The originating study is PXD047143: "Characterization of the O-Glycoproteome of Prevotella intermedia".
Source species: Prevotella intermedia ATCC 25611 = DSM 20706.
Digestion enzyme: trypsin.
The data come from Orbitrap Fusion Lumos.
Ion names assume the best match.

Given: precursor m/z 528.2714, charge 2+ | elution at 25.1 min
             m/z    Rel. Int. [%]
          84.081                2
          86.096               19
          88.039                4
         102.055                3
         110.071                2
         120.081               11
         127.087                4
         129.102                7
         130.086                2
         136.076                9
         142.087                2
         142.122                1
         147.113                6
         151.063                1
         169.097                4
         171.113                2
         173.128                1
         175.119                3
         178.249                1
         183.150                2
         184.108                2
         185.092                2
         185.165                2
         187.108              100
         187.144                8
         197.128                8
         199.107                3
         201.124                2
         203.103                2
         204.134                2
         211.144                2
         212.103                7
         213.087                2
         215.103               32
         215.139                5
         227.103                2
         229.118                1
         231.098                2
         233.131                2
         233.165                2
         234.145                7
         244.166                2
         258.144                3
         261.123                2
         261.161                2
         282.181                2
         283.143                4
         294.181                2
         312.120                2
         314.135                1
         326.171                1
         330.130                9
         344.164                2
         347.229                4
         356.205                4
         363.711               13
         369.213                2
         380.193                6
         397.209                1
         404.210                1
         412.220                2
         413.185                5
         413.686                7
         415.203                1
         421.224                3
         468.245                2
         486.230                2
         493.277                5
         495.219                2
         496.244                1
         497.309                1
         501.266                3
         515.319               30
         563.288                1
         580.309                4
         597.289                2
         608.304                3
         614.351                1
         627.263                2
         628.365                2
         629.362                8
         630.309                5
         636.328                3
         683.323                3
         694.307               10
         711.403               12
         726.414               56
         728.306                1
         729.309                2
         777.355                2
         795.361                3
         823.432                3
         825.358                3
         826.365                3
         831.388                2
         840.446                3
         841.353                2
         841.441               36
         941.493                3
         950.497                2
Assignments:
m/z 147.113: y1 +K
m/z 234.145: y2 +S
m/z 347.229: y3 +L
m/z 515.319: y5 +PA
m/z 629.362: y6 +N
m/z 726.414: y7 +P
m/z 363.711: y7^2
m/z 841.441: y8 +D
m/z 421.224: y8^2
m/z 215.103: b2 +DV
m/z 330.130: b3 +D
m/z 129.102: y1-H2O
m/z 130.086: y1-NH3
m/z 497.309: y5-H2O
m/z 823.432: y8-H2O
m/z 412.220: y8-H2O^2
m/z 312.120: b3-H2O
m/z 88.039: a1
m/z 187.108: a2
m/z 169.097: PA internal
m/z 173.128: LS-CO internal
m/z 184.108: PN-CO internal
m/z 185.092: DP-CO internal
m/z 201.124: LS internal
m/z 212.103: PN internal
m/z 213.087: DP internal
m/z 282.181: PAL internal
m/z 369.213: PALS internal
m/z 380.193: PNPA internal
m/z 493.277: PNPAL internal
m/z 580.309: PNPALS internal
m/z 84.081: immonium K-NH3
m/z 86.096: immonium L/I
Peptide candidates:
1. DVDPNPALSK, probability 0.99
Modified residues: none; Elemental formula: C45H74N12O17; Theoretical neutral mass: 1054.5295 Da; Error: -1.2 ppm; Share of listed intensity explained: 66%
Likely also present: ITEPLEQPK [z=2] - b2 215.139, y2 244.166, y4 501.266, y5 614.351, y6 711.403, y7 840.446, y8 941.493